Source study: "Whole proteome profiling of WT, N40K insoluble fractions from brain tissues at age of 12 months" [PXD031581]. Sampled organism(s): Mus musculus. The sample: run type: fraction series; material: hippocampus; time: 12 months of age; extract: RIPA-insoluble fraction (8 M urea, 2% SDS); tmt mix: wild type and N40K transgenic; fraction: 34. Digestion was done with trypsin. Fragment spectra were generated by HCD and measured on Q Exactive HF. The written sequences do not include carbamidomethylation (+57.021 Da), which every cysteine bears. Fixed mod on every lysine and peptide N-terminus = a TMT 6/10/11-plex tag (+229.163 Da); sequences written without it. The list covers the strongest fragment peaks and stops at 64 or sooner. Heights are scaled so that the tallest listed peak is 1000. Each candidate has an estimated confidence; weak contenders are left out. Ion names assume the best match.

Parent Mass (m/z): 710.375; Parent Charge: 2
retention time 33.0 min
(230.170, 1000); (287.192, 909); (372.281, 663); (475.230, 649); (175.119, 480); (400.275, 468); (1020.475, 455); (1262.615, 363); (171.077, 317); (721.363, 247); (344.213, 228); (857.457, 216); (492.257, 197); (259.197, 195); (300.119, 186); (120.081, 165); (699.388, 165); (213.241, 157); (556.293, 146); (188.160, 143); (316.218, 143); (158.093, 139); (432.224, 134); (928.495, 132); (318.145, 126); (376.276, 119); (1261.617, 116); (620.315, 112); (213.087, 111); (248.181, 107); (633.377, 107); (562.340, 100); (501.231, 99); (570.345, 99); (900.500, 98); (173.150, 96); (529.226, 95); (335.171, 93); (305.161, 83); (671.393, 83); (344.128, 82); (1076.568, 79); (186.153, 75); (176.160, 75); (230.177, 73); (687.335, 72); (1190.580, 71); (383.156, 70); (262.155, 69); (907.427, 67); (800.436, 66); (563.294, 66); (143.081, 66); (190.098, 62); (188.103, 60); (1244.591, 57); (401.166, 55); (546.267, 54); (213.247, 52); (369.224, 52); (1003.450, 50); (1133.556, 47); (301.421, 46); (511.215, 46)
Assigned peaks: 230.17 cleaved tag | 287.19 b1+ | 372.28 a2+ | 475.23 y4-NH3+ | 175.12 y1+ | 400.28 b2+ | 1020.48 y10+ | 171.08 int(P[Oxidation]G) | 721.36 y7+ | 857.46 b7+ | 492.26 y4+ | 259.20 a1+ | 300.12 int(P[Oxidation]GE) | 120.08 immonium F | 699.39 b5+ | 158.09 y1-NH3+ | 928.50 b8+ | 318.15 int(P[Oxidation]GF) | 620.32 y6+ | 570.35 b4+ | 900.50 a8+ | 529.23 int(P[Oxidation]GETGA) | 305.16 y2-NH3+ | 671.39 a5+ | 907.43 y9+ | 800.44 b6+ | 563.29 y5+ | 143.08 int(P[Oxidation]G-CO) | 401.17 int(P[Oxidation]GET) | 546.27 y5-NH3+ | 1003.45 y10-NH3+ | 1133.56 y11+
Interpretation: GLP[Oxidation]GETGAP[Oxidation]GFR
Probability: 75%
Other possibilities: none close
Neutral mass: 1418.735 Da